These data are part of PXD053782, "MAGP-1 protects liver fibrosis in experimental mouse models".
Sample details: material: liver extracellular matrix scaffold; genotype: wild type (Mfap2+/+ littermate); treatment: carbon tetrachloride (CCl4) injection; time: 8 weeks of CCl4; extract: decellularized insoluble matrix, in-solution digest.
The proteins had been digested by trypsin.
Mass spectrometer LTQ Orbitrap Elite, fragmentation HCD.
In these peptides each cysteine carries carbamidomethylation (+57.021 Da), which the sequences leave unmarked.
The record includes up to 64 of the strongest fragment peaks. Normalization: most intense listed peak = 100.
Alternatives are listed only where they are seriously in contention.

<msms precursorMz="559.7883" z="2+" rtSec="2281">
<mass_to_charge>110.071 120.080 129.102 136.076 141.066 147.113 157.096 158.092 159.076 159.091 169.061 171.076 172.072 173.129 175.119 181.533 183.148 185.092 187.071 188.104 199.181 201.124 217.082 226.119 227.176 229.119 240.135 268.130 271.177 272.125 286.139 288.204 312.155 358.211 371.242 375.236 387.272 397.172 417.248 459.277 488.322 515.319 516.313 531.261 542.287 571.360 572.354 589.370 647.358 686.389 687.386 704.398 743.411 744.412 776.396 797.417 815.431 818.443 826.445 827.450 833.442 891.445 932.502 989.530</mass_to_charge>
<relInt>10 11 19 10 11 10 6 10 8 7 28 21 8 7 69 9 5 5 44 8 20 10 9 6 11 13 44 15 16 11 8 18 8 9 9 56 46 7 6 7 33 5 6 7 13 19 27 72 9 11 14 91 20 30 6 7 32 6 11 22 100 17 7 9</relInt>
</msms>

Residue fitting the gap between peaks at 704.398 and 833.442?
The match is glutamate (E): gap 129.044, residue mass 129.043.

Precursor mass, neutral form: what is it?
1117.562 Da, the result of (m/z minus 1.00728) times 2.

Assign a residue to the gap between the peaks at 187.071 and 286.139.
The interval measures 99.068 and matches valine (V), residue mass 99.068.

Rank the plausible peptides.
{"EGVEDTLSLR": "confident, 99%"}

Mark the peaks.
[(175.119, "y1"), (288.204, "y2"), (375.236, "y3"), (488.322, "y4"), (589.370, "y5"), (704.398, "y6"), (833.442, "y7"), (932.502, "y8"), (989.530, "y9"), (187.071, "b2"), (286.139, "b3"), (158.092, "y1-NH3"), (271.177, "y2-NH3"), (358.211, "y3-NH3"), (571.360, "y5-H2O"), (686.389, "y6-H2O"), (815.431, "y7-H2O"), (169.061, "b2-H2O"), (268.130, "b3-H2O"), (397.172, "b4-H2O"), (159.076, "a2"), (129.102, "internal GV-CO"), (157.096, "internal GV"), (173.129, "internal LS-CO"), (201.124, "internal LS"), (217.082, "internal DT"), (229.119, "internal VE")]

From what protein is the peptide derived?
Leucine-rich repeat flightless-interacting protein 2 (Lrrfip2, Q91WK0), residues 59 to 68.

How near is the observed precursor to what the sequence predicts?
The calculated m/z equals 559.7880; accordingly, the error equals +0.5 ppm.